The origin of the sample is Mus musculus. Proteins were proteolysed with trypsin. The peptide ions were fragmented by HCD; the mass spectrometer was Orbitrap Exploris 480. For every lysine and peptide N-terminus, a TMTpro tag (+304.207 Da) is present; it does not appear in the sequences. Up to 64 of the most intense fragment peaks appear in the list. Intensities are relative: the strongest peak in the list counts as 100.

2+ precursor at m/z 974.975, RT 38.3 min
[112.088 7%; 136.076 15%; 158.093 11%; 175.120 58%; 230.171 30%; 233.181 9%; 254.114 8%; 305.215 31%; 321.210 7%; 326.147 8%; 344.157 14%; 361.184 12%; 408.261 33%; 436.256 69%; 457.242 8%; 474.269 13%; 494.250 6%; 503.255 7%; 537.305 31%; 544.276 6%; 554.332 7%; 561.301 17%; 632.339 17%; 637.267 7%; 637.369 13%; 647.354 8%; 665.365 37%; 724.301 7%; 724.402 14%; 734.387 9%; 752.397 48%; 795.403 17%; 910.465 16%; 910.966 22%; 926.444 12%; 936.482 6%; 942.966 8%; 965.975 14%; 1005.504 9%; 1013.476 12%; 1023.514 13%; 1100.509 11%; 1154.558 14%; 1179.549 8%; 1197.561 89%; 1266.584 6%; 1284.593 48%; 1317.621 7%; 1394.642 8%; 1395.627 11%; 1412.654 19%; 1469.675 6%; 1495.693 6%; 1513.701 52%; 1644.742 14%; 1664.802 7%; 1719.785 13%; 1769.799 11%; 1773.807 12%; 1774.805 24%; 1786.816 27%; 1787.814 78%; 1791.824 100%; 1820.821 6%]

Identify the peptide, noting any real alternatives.
- MTQSPSSMYASLGER (high)

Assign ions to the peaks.
112.088: imm R-NH3
136.076: imm Y
158.093: y1-NH3
175.120: y1
305.215: cleaved tag
344.157: y3-NH3
361.184: y3
408.261: a1
436.256: b1
457.242: y4-NH3
474.269: y4
537.305: b2
544.276: y5-NH3
561.301: y5
632.339: y6
637.267: int PSSMYA
637.369: a3
647.354: b3-H2O
665.365: b3
724.402: a4
734.387: b4-H2O
752.397: b4
795.403: y7
926.444: y8
936.482: b6
965.975: precursor-H2O++
1005.504: b7-H2O
1013.476: y9
1023.514: b7
1100.509: y10
1154.558: b8
1179.549: y11-H2O
1197.561: y11
1266.584: y12-H2O
1284.593: y12
1317.621: b9
1394.642: y13-H2O
1395.627: y13-NH3
1412.654: y13
1495.693: y14-H2O
1513.701: y14

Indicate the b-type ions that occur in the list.
b1, b2, b3, b4, b6, b7, b8 and b9.